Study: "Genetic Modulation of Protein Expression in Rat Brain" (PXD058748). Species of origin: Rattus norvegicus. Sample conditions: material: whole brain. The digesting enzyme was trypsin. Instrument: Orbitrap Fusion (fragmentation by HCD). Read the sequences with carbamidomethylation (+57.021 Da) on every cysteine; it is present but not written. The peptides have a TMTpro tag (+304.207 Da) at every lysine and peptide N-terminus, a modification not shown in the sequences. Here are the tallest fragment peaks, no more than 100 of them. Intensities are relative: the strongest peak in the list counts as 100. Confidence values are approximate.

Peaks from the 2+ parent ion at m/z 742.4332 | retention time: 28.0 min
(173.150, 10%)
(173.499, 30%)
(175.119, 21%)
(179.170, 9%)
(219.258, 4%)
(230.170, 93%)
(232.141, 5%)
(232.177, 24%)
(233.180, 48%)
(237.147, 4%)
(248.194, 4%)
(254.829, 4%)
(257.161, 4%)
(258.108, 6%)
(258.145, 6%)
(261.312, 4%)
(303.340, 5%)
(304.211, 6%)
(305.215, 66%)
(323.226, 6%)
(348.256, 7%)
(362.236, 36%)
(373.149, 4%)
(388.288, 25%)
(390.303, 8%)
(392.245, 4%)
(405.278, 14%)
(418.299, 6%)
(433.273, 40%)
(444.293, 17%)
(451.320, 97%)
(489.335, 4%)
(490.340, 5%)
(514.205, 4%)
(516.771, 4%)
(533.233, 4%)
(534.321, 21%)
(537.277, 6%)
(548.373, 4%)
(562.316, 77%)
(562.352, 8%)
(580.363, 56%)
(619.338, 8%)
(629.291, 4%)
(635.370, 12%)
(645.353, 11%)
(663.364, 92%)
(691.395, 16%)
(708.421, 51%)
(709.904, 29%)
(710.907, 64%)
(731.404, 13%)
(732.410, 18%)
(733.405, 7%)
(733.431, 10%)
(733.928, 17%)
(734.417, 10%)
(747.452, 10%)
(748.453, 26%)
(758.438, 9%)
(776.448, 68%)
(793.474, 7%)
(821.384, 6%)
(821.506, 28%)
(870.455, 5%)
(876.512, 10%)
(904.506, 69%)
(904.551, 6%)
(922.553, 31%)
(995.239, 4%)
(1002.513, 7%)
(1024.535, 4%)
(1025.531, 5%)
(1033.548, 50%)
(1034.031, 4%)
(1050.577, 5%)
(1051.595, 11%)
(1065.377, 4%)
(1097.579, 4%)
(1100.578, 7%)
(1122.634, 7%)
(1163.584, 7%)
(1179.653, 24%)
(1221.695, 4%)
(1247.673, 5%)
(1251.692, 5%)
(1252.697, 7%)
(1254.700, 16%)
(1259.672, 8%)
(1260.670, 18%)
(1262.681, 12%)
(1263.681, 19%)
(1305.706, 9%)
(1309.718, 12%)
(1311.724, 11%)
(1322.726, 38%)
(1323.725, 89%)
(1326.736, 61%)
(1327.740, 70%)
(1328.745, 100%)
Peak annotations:
451.32  y1
663.36  b4
562.32  b3
904.51  b6
776.45  b5
305.22  whole tag
580.36  y2
708.42  y3
1033.55  b7
433.27  b2
362.24  b1
922.55  y5
821.51  y4
748.45  a5
534.32  a3
733.93  precursor-NH3^2
691.40  y3-NH3
405.28  a2
635.37  a4
1051.60  y6
645.35  b4-H2O
876.51  a6
733.43  precursor-H2O^2
758.44  b5-H2O
562.35  y2-H2O
1122.63  y7
904.55  y5-H2O
Assignment: GAETLQEK
Match probability: 99%
Also possible: -
Modified residues: only the fixed ones | Molecular formula: C52[13C]14H112N12[15N]4O21 | Calculated mass: 1482.8539 Da | Intensity explained: 45% | Bonds covered: 7 of 7